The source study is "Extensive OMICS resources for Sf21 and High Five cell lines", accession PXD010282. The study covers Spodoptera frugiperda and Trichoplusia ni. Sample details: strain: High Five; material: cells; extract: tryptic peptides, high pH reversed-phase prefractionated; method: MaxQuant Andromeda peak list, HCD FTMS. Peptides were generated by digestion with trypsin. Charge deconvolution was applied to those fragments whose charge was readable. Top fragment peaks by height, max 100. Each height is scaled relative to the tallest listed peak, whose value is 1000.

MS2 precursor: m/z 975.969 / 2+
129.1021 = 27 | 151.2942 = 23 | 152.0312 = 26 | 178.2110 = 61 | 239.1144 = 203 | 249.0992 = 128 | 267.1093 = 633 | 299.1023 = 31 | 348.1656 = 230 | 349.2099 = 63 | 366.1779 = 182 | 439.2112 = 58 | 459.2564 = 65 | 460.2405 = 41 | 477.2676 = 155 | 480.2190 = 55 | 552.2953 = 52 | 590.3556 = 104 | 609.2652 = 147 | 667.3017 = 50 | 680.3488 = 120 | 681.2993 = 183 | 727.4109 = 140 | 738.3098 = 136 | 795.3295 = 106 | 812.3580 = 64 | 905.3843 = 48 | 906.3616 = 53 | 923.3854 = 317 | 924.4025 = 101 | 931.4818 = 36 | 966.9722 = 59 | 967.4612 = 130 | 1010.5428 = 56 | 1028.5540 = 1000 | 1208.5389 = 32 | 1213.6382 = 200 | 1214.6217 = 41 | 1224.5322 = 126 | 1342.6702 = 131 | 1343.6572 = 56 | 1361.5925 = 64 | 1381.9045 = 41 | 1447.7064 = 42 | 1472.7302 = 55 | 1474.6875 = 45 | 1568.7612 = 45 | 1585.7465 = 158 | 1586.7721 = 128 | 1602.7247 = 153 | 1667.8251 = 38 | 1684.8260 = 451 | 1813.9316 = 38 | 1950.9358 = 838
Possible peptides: {"HEVNEEGQPGFHIQTTK": "almost certain, 99%"}
PTMs: none
Calculated monoisotopic mass: 1949.9232 Da
Backbone bonds with an ion: 11 of 16
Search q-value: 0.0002
Protein: Caprin homolog (LOC113508429, A0A7E5X247)
Taxon: Trichoplusia ni
Order taken from the database: H1-E2, P9-F11, T15-K17
Fragment annotation: 349.2099 y3 +TTK, 477.2676 y4 +Q, 590.3556 y5 +I, 727.4109 y6 +H, 1028.5540 y9 +PGF, 1213.6382 y11 +GQ, 1342.6702 y12 +E, 1585.7465 y14 +NE, 1684.8260 y15 +V, 267.1093 b2 +HE, 366.1779 b3 +V, 480.2190 b4 +N, 609.2652 b5 +E, 738.3098 b6 +E, 795.3295 b7 +G, 923.3854 b8 +Q, 1224.5322 b11 +PGF, 1361.5925 b12 +H, 681.2993 b12^2, 1474.6875 b13 +I, 1602.7247 b14 +Q, 129.1021 y1-18, 459.2564 y4-18, 460.2405 y4-17, 1010.5428 y9-18, 1568.7612 y14-17, 1667.8251 y15-17, 249.0992 b2-18, 348.1656 b3-18, 905.3843 b8-18, 906.3616 b8-17, 239.1144 a2, 966.9722 parent-18^2, 967.4612 parent-17^2, 1950.9358 parent, 439.2112 int. PGFH, 552.2953 int. PGFHI, 680.3488 int. PGFHIQ